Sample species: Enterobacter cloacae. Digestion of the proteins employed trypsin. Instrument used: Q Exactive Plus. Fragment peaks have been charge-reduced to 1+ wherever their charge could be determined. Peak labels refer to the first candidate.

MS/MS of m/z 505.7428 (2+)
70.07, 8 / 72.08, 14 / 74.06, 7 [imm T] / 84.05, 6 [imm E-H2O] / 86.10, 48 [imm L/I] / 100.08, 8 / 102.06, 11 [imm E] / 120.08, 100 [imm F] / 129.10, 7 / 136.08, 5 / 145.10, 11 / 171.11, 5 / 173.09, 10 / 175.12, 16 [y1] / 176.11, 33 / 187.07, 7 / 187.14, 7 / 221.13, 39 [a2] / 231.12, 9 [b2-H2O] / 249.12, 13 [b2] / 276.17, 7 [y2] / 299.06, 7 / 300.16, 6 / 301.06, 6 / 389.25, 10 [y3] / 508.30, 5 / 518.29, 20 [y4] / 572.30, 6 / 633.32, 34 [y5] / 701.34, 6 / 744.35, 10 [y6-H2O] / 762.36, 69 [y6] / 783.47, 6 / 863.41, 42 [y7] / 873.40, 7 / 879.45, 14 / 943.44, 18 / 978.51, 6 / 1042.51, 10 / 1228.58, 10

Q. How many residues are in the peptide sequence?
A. Number of residues: 8.

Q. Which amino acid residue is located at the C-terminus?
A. Arginine, symbol R.

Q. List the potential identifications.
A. FTEDELTR
Confidence: 99%